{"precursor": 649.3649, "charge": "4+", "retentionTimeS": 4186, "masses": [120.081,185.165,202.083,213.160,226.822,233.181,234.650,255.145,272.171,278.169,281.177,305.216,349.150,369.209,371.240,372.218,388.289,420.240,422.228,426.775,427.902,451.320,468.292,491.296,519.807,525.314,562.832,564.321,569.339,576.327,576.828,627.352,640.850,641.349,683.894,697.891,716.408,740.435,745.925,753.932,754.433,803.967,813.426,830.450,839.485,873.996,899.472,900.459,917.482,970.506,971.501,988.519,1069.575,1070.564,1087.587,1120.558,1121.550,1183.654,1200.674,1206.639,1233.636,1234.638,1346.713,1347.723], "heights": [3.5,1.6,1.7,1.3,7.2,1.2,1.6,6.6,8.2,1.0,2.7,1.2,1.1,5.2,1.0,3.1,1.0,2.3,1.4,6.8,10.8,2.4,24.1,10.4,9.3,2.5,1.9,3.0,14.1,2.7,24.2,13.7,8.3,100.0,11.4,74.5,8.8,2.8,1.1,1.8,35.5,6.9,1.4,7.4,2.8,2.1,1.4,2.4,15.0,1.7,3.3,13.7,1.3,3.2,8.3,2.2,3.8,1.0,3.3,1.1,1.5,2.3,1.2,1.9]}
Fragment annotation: 272.17: y2 +PR; 371.24: y3 +V; 468.29: y4 +P; 234.65: y4^2; 569.34: y5 +T; 716.41: y6 +F; 830.45: y7 +N; 917.48: y8 +S; 988.52: y9 +A; 1087.59: y10 +V; 1200.67: y11 +I; 420.24: b1 +(+304.21)-D; 426.78: b2^2 +K(+304.21); 491.30: b3^2 +E; 519.81: b4^2 +G; 576.83: b5^2 +N; 641.35: b6^2 +E; 697.89: b7^2 +I; 754.43: b8^2 +I; 803.97: b9^2 +V; 839.49: b10^2 +A; 255.15: y2-17; 813.43: y7-17; 899.47: y8-18; 900.46: y8-17; 970.51: y9-18; 971.50: y9-17; 1069.58: y10-18; 1070.56: y10-17; 1183.65: y11-17; 745.93: b8-17^2; 874.00: b11-18^2; 185.17: IV-28 internal; 202.08: SN internal; 213.16: IV internal; 349.15: SNF internal; 120.08: immonium F; 305.22: intact tag
Rank 1: (+304.21)-DK(+304.21)EGNEIIVASNFTPVPR
Estimated confidence: 0.99
Monoisotopic mass: 2593.4361 Da
Intensity explained: 81%
Cleavages seen: 16 of 17
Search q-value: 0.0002
Residues whose order the peaks leave open: P17-R18

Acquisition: Protease for the digest: trypsin. The instrument used was Orbitrap Fusion Lumos.